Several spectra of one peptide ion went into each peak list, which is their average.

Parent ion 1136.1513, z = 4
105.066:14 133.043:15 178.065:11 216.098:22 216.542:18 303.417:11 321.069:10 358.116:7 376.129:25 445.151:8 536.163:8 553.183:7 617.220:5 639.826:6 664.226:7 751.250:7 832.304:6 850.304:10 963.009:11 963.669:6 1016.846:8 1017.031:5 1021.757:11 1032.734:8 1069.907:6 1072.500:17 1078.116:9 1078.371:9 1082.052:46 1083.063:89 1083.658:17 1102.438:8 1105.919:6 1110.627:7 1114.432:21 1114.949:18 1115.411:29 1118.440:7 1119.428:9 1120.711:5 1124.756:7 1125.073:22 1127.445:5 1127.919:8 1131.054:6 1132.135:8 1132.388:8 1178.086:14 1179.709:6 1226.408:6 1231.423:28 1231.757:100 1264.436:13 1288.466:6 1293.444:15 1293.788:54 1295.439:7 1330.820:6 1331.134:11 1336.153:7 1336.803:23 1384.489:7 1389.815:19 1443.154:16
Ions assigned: 1082.052 is y_25+++ | 1124.756 is y_26+++ | 1178.086 is y_27+++ | 1231.423 is y_28+++ | 1264.436 is y_29+++ | 1293.444 is y_30+++ | 1336.153 is y_31+++ | 216.098 is b_2+ | 376.129 is b_3+ | 536.163 is b_4+ | 664.226 is b_5+ | 751.250 is b_6+ | 850.304 is b_7+ | 1295.439 is b_20++ | 358.116 is b_3-H2O+ | 832.304 is b_7-H2O+ | 1069.907 is b_17-H2O++ | 133.043 is imm. C(cam) | 1125.073 is y_26+++ M+1 | 1231.757 is y_28+++ M+1 | 1293.788 is y_30+++ M+1
Call: SQC(cam)C(cam)QSVC(cam)C(cam)QPTC(cam)C(cam)RPSC(cam)C(cam)ISSC(cam)C(cam)RPSC(cam)C(cam)ESSC(cam)C(cam)R
P(correct): 0.90
Explained intensity: 45% | Cleavages seen: 10 of 34 | Stretches of unproven order: S1-Q2, P11-I20, S21-R35

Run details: Biological source: Escherichia coli. Tandem mass spectra were obtained by HCD.